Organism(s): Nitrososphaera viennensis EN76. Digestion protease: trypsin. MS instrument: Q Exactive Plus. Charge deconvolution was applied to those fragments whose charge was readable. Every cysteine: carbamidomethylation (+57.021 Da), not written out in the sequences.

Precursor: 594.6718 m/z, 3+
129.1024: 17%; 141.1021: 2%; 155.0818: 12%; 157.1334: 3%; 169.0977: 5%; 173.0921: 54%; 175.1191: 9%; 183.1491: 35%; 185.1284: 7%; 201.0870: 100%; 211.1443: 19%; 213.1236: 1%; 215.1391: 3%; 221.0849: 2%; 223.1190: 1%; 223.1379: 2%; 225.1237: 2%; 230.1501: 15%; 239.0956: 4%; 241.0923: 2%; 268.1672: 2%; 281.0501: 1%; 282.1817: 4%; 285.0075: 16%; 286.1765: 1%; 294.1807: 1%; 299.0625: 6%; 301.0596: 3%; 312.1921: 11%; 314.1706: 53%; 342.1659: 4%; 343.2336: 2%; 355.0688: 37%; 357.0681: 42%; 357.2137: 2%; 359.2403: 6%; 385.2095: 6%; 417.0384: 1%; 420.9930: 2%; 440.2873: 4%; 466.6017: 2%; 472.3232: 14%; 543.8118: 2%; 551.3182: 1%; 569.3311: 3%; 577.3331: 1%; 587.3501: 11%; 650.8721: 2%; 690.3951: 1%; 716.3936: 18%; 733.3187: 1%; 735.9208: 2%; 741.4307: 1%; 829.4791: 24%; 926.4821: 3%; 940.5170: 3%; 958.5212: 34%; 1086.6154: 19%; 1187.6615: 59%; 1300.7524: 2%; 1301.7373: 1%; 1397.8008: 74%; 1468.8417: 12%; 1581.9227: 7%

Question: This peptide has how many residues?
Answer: It has 16 residues.

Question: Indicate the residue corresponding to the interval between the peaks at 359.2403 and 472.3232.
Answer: Gap 113.0829: leucine or isoleucine (L/I), residue mass 113.0841.

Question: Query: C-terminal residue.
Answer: R (arginine).

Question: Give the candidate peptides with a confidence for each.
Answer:
1) AELAPITKELEDLALR, probability 99%

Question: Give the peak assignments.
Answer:
* 201.0870 = b2
* 1397.8008 = y12
* 1187.6615 = y10
* 173.0921 = a2
* 314.1706 = b3
* 183.1491 = internal PI-CO
* 958.5212 = y8
* 829.4791 = y7
* 1086.6154 = y9
* 211.1443 = internal PI
* 716.3936 = y6
* 230.1501 = internal TK
* 472.3232 = y4
* 1468.8417 = y13
* 587.3501 = y5
* 312.1921 = internal PIT
* 175.1191 = y1
* 185.1284 = internal LA
* 1581.9227 = y14
* 359.2403 = y3
* 385.2095 = b4
* 169.0977 = internal AP
* 440.2873 = internal PITK
* 282.1817 = internal LAP
* 940.5170 = y8-H2O
* 569.3311 = internal PITKE
* 157.1334 = internal LA-CO
* 215.1391 = internal IT
* 343.2336 = internal ITK
* 1300.7524 = y11
* 141.1021 = internal AP-CO
* 543.8118 = y9(2+)
* 650.8721 = y11(2+)
* 357.2137 = a4
* 286.1765 = a3
* 690.3951 = y12-H2O(2+)
* 577.3331 = b6-H2O
* 294.1807 = y5(2+)

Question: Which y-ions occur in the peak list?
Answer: y1, y3, y4, y5, y6, y7, y8, y9, y10, y11, y12, y13 and y14.

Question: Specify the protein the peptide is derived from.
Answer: Lysine biosynthesis enzyme (lysX2, A0A060HKA9), residues 214 to 229.

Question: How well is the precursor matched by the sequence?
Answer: Compared with the calculated m/z (594.6718), the error amounts to +0.1 ppm.

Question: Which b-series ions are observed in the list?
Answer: b2, b3 and b4.